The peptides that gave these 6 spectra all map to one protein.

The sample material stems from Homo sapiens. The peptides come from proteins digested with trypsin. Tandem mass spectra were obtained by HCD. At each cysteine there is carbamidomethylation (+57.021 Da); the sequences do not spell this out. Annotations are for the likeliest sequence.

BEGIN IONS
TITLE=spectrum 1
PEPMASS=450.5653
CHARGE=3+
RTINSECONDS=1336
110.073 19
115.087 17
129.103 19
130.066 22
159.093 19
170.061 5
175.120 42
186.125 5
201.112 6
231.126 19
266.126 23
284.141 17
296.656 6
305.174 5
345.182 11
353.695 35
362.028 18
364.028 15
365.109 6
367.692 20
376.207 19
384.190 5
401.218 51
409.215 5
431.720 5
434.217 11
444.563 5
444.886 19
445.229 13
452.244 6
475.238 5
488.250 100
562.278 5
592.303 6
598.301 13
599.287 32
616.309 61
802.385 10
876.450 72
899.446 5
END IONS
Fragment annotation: 110.073: imm. H, 159.093: imm. W, 175.120: y1, 186.125: b2, 201.112: y3(2+), 266.126: internal-HQ, 284.141: internal-PW, 305.174: b3-18, 367.692: b6(2+), 384.190: y3-17, 401.218: y3, 431.720: b7(2+), 434.217: b4-17, 444.563: precursor-18(3+), 444.886: precursor-17(3+), 475.238: b8(2+), 488.250: y4, 598.301: y5-18, 599.287: y5-17, 616.309: y5, 802.385: y6, 899.446: y7
Candidates:
#1 GKHQPWQSPER: 0.99

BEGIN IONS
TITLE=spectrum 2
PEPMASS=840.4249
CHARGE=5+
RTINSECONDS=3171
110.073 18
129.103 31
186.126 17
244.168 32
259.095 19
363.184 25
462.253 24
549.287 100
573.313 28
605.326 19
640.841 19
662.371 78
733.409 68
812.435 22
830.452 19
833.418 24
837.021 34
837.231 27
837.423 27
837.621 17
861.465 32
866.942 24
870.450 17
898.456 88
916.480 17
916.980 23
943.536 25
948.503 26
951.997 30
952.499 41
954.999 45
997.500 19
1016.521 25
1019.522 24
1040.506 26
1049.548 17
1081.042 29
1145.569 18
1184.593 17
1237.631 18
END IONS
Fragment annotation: 110.073: imm. H, 186.126: internal-GK, 259.095: internal-EE, 363.184: y3, 462.253: y4, 549.287: y5, 605.326: b11(2+), 640.841: b12(2+), 662.371: y6, 733.409: y7, 812.435: b15(2+), 830.452: b8, 837.021: precursor-17(5+), 861.465: y8, 866.942: y16(2+), 898.456: b17(2+), 916.480: y17(2+), 916.980: y17(2+) isotope, 943.536: b9, 948.503: y9, 951.997: y18(2+), 952.499: y18(2+) isotope, 954.999: b18(2+), 1016.521: y19(2+), 1019.522: b19(2+), 1049.548: y10, 1081.042: y20(2+), 1145.569: y21(2+), 1237.631: y12
Candidates:
#1 MGKDATLLIHEATLEDGLEEEAVEKTHSTTSQAISVGMR: 0.99

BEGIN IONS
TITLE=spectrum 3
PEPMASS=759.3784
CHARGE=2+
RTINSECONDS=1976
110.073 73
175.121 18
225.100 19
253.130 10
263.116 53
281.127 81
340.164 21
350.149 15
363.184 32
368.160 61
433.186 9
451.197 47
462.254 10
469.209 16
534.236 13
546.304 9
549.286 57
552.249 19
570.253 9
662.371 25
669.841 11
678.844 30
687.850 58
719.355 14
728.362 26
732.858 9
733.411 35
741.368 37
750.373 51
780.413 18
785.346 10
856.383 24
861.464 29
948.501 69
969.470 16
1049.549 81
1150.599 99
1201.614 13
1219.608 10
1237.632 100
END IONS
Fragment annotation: 110.073: imm. H, 175.121: y1, 225.100: internal-HS, 253.130: a2, 263.116: b2-18, 281.127: b2, 340.164: a3, 350.149: b3-18, 363.184: y3, 368.160: b3, 451.197: b4-18, 462.254: y4, 469.209: b4, 549.286: y5, 552.249: b5-18, 570.253: b5, 662.371: y6, 678.844: y13-18(2+), 687.850: y13(2+), 733.411: y7, 750.373: precursor-18(2+), 785.346: b7, 856.383: b8, 861.464: y8, 948.501: y9, 969.470: b9, 1049.549: y10, 1150.599: y11, 1237.632: y12
Candidates:
#1 [Acetyl]-THSTTSQAISVGMR: 0.99

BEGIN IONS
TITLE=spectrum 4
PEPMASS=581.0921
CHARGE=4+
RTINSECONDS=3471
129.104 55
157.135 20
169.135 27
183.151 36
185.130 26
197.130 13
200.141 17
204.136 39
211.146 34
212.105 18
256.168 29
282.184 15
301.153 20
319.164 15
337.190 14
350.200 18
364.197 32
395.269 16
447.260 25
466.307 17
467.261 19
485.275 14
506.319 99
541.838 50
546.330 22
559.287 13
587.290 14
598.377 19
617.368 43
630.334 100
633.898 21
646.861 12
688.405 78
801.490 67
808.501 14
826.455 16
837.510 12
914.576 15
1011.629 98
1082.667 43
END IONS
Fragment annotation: 129.104: y1-18, 157.135: internal-AI-28, 169.135: internal-PV-28, 183.151: internal-LP-28, 185.130: internal-AI, 197.130: internal-PV, 200.141: b2, 204.136: y2, 211.146: internal-LP, 256.168: internal-AAI, 282.184: internal-IAP, 301.153: y3-18, 319.164: y3, 364.197: b7(2+), 395.269: internal-IAPI, 447.260: y4, 466.307: internal-PIIAA, 506.319: y10(2+), 541.838: y11(2+), 546.330: y5, 598.377: y12(2+), 617.368: y6, 630.334: b6, 633.898: y13(2+), 646.861: b14-18(2+), 688.405: y7, 801.490: y8, 826.455: b8, 837.510: y18-18(2+), 914.576: y9, 1011.629: y10, 1082.667: y11
Candidates:
#1 AKEMGLPVGTAAIAPIIAAVKDGK: 0.99

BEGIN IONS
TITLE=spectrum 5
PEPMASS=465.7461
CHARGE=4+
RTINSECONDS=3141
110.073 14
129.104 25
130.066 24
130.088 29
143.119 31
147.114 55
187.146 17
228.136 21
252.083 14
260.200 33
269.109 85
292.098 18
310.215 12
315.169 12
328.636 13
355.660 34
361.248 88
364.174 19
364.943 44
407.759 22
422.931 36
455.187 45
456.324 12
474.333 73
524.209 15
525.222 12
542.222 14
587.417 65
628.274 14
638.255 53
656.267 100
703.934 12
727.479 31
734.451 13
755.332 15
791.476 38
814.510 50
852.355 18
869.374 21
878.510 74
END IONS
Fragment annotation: 110.073: imm. H, 129.104: y1-18, 130.088: y1-17, 147.114: y1, 228.136: internal-GGL, 260.200: y2, 269.109: b2, 292.098: internal-SGM[Oxidation], 315.169: internal-GGLS, 328.636: b5(2+), 361.248: y3, 455.187: b3, 456.324: y4-18, 474.333: y4, 524.209: b4-18, 525.222: internal-HWSN, 542.222: b4, 587.417: y5, 628.274: b12-18(2+), 638.255: b5-18, 656.267: b5, 727.479: y7-64, 734.451: y6, 755.332: b6, 791.476: y7, 814.510: y8-64, 852.355: b8-17, 869.374: b8, 878.510: y8
Candidates:
#1 MHWSNVGGLSGM[Oxidation]ILTLK: 0.99

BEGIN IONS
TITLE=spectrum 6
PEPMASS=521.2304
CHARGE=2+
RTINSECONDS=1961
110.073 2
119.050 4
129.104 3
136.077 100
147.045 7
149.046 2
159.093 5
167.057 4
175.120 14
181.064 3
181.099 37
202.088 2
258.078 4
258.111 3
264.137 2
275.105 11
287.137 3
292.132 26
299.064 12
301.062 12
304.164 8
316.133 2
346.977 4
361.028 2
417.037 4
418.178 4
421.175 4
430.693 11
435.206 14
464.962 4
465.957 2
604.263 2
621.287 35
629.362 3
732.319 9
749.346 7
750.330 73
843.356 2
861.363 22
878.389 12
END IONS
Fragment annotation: 136.077: imm. Y, 159.093: imm. W, 175.120: y1, 258.111: internal-QQ[Deamidated], 264.137: a2, 275.105: b2-17, 287.137: y2-17, 292.132: b2, 304.164: y2, 316.133: internal-Q[Deamidated]W, 418.178: y3-17, 421.175: b3, 430.693: y6-18(2+), 435.206: y3, 604.263: y4-17, 621.287: y4, 732.319: y5-18, 750.330: y5, 861.363: y6-17, 878.389: y6
Candidates:
#1 YQQ[Deamidated]WMER: 0.99

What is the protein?
Zinc phosphodiesterase ELAC protein 2 (ELAC2, Q9BQ52).

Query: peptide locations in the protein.
MHWSNVGGLSGMILTLK (113-129), GKHQPWQSPER (192-202), AKEMGLPVGTAAIAPIIAAVKDGK (259-282), YQQWMER (354-360), MGKDATLLIHEATLEDGLEEEAVEKTHSTTSQAISVGMR (676-714), THSTTSQAISVGMR (701-714).

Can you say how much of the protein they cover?
Coverage = 98/826 residues = 12%.